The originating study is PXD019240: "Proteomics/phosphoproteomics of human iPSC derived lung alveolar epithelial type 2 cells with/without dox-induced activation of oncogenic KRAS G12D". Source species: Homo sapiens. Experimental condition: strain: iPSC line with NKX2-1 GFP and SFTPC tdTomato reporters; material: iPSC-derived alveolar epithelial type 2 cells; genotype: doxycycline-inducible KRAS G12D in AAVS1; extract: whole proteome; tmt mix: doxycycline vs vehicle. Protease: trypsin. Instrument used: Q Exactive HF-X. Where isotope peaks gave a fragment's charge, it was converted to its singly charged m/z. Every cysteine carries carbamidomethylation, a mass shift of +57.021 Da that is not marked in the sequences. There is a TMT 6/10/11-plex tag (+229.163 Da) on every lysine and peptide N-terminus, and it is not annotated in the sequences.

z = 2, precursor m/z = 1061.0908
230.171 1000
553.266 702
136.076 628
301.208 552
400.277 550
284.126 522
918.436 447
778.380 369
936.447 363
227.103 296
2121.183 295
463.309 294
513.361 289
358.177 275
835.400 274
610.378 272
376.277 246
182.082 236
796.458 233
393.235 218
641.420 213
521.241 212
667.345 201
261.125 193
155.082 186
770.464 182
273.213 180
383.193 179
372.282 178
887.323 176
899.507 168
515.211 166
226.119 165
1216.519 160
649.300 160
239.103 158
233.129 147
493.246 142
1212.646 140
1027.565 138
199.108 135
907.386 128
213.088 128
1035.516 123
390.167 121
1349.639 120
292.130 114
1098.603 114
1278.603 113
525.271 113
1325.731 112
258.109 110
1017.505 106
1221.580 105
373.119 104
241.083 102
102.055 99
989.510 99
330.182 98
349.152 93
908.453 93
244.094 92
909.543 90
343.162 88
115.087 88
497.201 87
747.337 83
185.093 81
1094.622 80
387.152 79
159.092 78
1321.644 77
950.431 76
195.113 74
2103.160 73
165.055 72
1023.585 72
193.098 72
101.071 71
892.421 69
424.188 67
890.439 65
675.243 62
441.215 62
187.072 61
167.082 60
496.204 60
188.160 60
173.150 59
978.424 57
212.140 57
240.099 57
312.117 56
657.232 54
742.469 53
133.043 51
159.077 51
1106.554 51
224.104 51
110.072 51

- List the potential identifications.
  AVLQEEQANLWFSK (prob. 99%)

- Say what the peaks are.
  imm(Q) = 101.071; imm(E) = 102.055; imm(W) = 159.092; intact tag = 230.171; a1 = 273.213; b1 = 301.208; a2 = 372.282; y1 = 376.277; int. QEE = 387.152; b2 = 400.277; y2 = 463.309; b3 = 513.361; int. QEEQ = 515.211; y3 = 610.378; b4 = 641.420; a5 = 742.469; b5 = 770.464; y4 = 796.458; b6 = 899.507; y5 = 909.543; y6 = 1023.585; b7 = 1027.565; y7 = 1094.622; b8 = 1098.603; b9 = 1212.646; b10 = 1325.731; p = 2121.183

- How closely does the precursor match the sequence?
  Calc. m/z 1061.0909, error -0.1 ppm.

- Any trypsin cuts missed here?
  No.

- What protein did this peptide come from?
  pre-rRNA 2'-O-ribose RNA methyltransferase FTSJ3 (FTSJ3, Q8IY81), residues 519 to 532.

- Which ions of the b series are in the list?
  b1, b2, b3, b4, b5, b6, b7, b8, b9 and b10.